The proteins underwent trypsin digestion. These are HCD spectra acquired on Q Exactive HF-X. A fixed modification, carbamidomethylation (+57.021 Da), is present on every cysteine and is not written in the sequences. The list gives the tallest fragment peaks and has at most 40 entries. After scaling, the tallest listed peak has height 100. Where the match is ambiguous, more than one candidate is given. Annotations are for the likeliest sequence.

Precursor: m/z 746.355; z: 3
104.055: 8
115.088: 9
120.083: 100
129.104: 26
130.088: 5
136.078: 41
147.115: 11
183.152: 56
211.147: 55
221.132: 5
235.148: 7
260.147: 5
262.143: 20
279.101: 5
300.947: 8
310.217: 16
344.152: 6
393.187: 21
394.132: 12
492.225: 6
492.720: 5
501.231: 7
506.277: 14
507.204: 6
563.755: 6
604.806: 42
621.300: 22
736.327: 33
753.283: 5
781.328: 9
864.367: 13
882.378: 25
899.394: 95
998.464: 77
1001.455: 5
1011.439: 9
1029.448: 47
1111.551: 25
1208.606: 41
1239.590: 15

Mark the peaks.
147.115	y1
262.143	y2
393.187	y3
621.300	y5
736.327	y6
899.394	y7
998.464	y8
1111.551	y9
1208.606	y10
604.806	y10++
260.147	b2
781.328	b6
882.378	b7
1029.448	b8
563.755	b9++
1239.590	b10
129.104	y1-H2O
130.088	y1-NH3
864.367	b7-H2O
1011.439	b8-H2O
1001.455	a8
183.152	internal PL-CO
211.147	internal PL
279.101	internal YD
310.217	internal PLV
344.152	internal DDL
394.132	internal YDD
104.055	imm(M)
120.083	imm(F)
136.078	imm(Y)

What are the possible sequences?
  MKENYDTFPLVYDDLMDK (prob. 99%)